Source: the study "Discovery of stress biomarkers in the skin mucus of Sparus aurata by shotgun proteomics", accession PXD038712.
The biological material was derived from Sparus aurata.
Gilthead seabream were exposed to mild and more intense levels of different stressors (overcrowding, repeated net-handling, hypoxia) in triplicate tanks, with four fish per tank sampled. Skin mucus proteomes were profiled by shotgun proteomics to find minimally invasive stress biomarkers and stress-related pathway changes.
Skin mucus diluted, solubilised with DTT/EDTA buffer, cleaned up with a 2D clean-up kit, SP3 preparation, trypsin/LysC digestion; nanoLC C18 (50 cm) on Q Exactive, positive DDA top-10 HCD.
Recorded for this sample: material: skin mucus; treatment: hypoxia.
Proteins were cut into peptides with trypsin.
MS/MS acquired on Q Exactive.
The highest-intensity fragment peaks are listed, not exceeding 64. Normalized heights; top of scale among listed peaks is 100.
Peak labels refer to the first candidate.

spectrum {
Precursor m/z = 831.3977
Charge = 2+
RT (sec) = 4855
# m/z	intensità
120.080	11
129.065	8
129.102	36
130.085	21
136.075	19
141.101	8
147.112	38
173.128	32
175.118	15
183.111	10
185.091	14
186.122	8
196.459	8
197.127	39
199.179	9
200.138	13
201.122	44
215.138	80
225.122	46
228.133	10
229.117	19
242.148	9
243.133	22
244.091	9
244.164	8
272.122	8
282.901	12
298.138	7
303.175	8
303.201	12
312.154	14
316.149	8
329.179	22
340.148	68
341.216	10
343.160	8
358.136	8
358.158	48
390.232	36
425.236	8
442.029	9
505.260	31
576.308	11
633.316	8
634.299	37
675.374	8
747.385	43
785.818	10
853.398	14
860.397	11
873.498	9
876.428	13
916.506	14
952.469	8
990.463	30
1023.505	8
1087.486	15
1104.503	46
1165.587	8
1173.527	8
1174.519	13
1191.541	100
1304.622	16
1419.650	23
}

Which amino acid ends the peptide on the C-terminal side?
Lysine, written K.

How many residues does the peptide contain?
Residue count: 15.

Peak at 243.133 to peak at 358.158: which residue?
The step is 115.025; aspartate (D) has residue mass 115.027 and matches it.

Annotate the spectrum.
147.112 y1
303.201 y3
390.232 y4
505.260 y5
633.316 y6
1104.503 y10
1191.541 y11
1304.622 y12
1419.650 y13
243.133 b2
358.158 b3
129.102 y1-H2O
130.085 y1-NH3
1087.486 y10-NH3
1173.527 y11-H2O
1174.519 y11-NH3
225.122 b2-H2O
340.148 b3-H2O
215.138 a2
173.128 internal-LS-CO
183.111 internal-LS-H2O
201.122 internal-LS
229.117 internal-LD
242.148 internal-LQ
244.091 internal-NE
298.138 internal-DLS-H2O
316.149 internal-DLS

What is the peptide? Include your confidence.
ELDLSDNELQDSGVK (prob. 0.95)

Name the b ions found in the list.
b2 and b3.

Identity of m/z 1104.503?
That peak, m/z 1104.503, is y10: the last 10 residues (DNELQDSGVK), charge 1+.

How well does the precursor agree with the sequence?
The theoretical m/z is 831.3969, which gives an error of +1.0 ppm.

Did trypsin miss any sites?
None present.